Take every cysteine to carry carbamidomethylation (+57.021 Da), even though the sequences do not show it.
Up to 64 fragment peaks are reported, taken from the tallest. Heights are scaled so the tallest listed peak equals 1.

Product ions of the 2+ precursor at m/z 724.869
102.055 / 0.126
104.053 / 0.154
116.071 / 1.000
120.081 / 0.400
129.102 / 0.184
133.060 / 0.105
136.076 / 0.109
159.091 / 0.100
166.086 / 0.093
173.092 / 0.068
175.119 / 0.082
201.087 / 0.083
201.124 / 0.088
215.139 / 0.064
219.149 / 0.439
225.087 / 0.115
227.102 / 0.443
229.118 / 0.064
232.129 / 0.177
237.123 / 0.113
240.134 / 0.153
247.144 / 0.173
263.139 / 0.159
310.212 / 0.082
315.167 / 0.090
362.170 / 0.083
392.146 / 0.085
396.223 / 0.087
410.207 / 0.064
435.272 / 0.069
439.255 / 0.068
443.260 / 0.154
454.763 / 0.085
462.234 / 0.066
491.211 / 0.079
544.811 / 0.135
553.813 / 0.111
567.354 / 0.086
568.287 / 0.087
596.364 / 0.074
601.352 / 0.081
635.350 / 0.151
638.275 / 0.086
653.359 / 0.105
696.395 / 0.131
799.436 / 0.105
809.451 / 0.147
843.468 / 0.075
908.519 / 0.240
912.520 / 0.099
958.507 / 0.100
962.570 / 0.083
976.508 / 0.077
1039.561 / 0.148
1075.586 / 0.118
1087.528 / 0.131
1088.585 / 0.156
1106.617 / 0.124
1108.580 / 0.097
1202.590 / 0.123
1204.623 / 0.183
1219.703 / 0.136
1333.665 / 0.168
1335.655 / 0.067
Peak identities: 102.06 is immonium E, 116.07 is y1, 120.08 is immonium F, 219.15 is a2, 227.10 is y2-H2O, 247.14 is b2, 310.21 is internal PLV, 362.17 is b3, 392.15 is internal FDE, 439.26 is internal PLVE, 491.21 is b4, 568.29 is y5-H2O, 638.28 is b5, 958.51 is y8, 976.51 is b8, 1075.59 is b9, 1202.59 is y10, 1204.62 is b10, 1333.67 is b11
Best match: VFDEFKPLVEEP
Reliability: very strong, 99%
Monoisotopic mass: 1447.7235 Da
Explained intensity: 44%
Bond coverage: 8 of 11
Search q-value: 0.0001
Neutral mass: 1447.723 Da
Termini: one end was not made by the enzyme
Residues whose order the peaks leave open: V1-F2, K6-L8

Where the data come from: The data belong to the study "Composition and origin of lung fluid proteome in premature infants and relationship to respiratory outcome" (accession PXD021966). The sample comes from Homo sapiens. Sample details: material: tracheal aspirate; clinical group: intubated premature infant with lung injury. The digesting enzyme was trypsin. Mass spectrometer: Q Exactive. Fragmentation method: HCD.